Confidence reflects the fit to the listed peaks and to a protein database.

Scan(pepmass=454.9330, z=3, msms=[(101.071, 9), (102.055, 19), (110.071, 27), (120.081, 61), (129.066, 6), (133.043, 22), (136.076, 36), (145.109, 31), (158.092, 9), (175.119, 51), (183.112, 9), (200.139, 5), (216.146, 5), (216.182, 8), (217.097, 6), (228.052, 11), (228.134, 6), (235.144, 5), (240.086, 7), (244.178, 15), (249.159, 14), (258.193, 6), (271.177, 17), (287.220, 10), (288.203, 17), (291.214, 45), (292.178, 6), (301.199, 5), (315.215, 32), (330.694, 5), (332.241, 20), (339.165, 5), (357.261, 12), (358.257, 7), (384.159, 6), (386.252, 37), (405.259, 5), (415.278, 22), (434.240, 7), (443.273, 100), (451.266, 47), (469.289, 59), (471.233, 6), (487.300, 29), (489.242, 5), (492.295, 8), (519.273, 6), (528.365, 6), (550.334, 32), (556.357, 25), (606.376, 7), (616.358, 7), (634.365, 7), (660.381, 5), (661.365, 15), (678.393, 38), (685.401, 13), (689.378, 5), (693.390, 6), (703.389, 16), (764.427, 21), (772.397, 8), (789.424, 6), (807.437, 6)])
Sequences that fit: {"(itraq4)-VAQLEQVYIR": 0.99}
PTMs: an iTRAQ 4-plex tag on the N-terminus
Elemental formula: C59[13C]3H103N16[15N]O17
Precursor error: -1.3 ppm
Share of listed intensity explained: 53%
Bonds covered: 9 of 9
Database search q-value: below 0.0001
Protein match: Small nuclear ribonucleoprotein Sm D3 (Snrpd3, P62320)
Position in protein: 55-64
Measured neutral mass: 1361.777 Da
What each peak is: y1 = 175.119, y2 = 288.203, y3 = 451.266, y4 = 550.334, y5 = 678.393, y6 = 807.437, b1 = 244.178, b2 = 315.215, b3 = 443.273, b4 = 556.357, b5 = 685.401, y1-NH3 = 158.092, y2-NH3 = 271.177, y3-NH3 = 434.240, y5-NH3 = 661.365, y6-H2O = 789.424, a1 = 216.182, a2 = 287.220, a3 = 415.278, a4 = 528.365, int QV-CO = 200.139, int QV = 228.134, Q immonium = 101.071, E immonium = 102.055, Y immonium = 136.076, whole tag = 145.109

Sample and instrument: Sample organism: Mus musculus. The sample: material: sperm; itraq mix: Cmtm4 knockout and wild type. Protein cleavage by trypsin. Instrument = Q Exactive.